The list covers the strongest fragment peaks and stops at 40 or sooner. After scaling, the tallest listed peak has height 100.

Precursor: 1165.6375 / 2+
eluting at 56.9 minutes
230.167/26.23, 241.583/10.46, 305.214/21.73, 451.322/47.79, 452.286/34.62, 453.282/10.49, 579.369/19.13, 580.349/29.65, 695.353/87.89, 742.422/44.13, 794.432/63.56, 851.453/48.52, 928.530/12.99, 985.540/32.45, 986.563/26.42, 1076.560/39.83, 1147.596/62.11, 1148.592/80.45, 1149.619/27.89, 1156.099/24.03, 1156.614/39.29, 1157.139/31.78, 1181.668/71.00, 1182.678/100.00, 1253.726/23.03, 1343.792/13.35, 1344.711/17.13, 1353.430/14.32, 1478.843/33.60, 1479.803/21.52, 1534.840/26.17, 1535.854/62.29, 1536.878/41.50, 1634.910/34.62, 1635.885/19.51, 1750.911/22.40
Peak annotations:
451.322  y1+
452.286  b1+
579.369  y2+
580.349  b2+
695.353  b3+
742.422  y3+
928.530  y5+
985.540  y6+
1156.614  precursor-H2O++
1157.139  precursor-NH3++
1181.668  y8+
1182.678  y8+ 13C
1534.840  y12+
1635.885  y13+
1750.911  y14+
Proposed peptide: (tmtpro)-FQDTGPQAPVGSVYQK(tmtpro)
P(correct): 90%
Close rivals: -
Formula: C93[13C]14H166N22[15N]4O31
Monoisotopic mass: 2329.2563 Da
Precursor error: +1.8 ppm
Bonds covered: 10 of 15
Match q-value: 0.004

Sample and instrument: Organisms in this study: Homo sapiens and Bos taurus. Conditions of this sample: strain: Expi293; material: cell line tryptic peptides; treatment: Tris quench. Digestion was done with trypsin. Instrument used: Orbitrap Ascend. Fragmentation used: HCD.